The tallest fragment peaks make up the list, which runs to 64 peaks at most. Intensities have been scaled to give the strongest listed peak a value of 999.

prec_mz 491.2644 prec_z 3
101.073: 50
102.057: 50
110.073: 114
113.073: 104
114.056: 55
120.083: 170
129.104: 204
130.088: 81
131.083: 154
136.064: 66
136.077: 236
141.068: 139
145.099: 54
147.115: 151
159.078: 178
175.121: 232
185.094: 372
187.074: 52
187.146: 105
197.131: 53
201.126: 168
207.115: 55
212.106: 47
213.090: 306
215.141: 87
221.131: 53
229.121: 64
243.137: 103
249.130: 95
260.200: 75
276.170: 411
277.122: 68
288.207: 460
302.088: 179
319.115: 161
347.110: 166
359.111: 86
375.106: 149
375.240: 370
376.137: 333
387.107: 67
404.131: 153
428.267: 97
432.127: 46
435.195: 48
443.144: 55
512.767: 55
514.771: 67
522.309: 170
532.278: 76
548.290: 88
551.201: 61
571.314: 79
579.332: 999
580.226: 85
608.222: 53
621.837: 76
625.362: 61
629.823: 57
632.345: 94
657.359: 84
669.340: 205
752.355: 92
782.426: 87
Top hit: GTATLM[+15.9949]FNKPTFK (90%)
Modified residues: oxidation on M6; Measured neutral mass: 1470.771 Da
Ion assignments: 129.104 = y1-H2O, 159.078 = b2, 120.083 = F immonium, 131.083 = a2, 147.115 = y1, 141.068 = b2-H2O, 657.359 = y11^2, 130.088 = y1-NH3, 571.314 = y9^2, 621.837 = y10^2, 514.771 = y8^2, 625.362 = y11-CH4SO^2, 212.106 = b3-H2O

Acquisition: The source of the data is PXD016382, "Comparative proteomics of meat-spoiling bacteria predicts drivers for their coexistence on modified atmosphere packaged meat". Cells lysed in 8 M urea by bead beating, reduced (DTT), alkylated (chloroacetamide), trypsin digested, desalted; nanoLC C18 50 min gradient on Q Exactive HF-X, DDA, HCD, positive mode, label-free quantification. Sample details: material: bacterial cells; medium: meat simulation medium; time: exponential growth phase. Protease: trypsin. Peptides were fragmented with HCD and the spectra were recorded on Q Exactive HF-X.